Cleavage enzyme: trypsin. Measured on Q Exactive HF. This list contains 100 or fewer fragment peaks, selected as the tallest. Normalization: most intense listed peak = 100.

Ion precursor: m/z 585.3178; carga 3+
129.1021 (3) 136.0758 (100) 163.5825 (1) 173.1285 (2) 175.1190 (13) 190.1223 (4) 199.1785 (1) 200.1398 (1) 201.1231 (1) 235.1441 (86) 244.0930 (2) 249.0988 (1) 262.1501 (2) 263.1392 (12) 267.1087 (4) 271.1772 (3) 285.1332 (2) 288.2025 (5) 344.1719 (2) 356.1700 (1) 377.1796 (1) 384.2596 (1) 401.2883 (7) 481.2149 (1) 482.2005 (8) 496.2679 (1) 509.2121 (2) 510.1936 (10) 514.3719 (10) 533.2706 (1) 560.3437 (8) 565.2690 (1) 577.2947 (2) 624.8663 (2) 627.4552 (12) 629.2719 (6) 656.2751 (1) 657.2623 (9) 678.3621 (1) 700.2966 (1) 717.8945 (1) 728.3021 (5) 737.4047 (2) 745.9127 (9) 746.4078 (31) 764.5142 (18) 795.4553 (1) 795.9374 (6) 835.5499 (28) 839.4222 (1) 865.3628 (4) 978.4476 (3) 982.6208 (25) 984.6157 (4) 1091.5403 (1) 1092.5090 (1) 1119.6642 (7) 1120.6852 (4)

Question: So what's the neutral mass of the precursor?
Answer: Subtract 1.00728 from the m/z and multiply the result by 3: 1752.932 Da.

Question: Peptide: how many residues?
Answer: The peptide is 15 residues long.

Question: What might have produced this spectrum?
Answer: YVGGQ(+0.98)EHFAHLLILR
Probability correct: 0.98

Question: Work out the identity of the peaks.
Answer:
ion	m/z
y1	175.1190
y2	288.2025
y3	401.2883
y4	514.3719
y5	627.4552
y6	764.5142
y7	835.5499
y8	982.6208
y9 2+	560.3437
y10 2+	624.8663
y12 2+	717.8945
y13 2+	746.4078
y14 2+	795.9374
b2	263.1392
b4	377.1796
y2-NH3	271.1772
y3-NH3	384.2596
y13-H2O 2+	737.4047
a2	235.1441
int(GGQ(+0.98))	244.0930
int(EH-H2O)	249.0988
int(EH)	267.1087
int(HF)	285.1332
int(HFA)	356.1700
imm(Y)	136.0758